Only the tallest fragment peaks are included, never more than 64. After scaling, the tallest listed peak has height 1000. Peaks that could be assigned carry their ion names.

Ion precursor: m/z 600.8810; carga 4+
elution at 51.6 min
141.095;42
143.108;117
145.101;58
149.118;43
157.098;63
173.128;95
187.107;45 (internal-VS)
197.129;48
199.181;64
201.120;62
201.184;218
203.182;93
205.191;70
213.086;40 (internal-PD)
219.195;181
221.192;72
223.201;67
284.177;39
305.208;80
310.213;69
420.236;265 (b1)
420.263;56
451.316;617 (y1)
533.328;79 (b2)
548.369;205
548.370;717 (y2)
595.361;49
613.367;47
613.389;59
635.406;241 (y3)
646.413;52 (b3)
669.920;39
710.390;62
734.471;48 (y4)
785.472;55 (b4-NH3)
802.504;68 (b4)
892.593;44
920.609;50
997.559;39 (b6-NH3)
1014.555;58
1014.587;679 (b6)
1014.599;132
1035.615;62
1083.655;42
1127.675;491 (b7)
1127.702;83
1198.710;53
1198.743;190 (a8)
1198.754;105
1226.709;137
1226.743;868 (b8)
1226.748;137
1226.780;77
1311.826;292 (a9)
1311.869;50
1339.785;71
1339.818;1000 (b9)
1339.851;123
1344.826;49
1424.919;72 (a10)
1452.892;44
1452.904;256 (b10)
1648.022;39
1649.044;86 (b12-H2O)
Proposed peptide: [iTRAQ8plex]-DLLRPDLVLLLTVSPK[iTRAQ8plex] (99%)
Mods: an iTRAQ 8-plex tag on the N-terminus and an iTRAQ 8-plex tag on K16; Monoisotopic mass: 2399.4977 Da; Explained intensity: 65%; Cleavages seen: 13 of 15; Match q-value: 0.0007; From protein: Thymidylate kinase-like domain-containing protein (CMPK2, A0ABI7VR26); Protein positions: 360-375; Neutral mass: 2399.495 Da; Order not fixed by the main ion series: P5-D6, L11-T12

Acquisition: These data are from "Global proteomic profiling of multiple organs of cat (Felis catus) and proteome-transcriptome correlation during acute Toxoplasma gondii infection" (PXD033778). Species: Felis catus. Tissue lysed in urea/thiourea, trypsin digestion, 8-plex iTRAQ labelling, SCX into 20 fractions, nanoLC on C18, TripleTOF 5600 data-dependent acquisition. Cleaved with trypsin. Source instrument: TripleTOF 5600.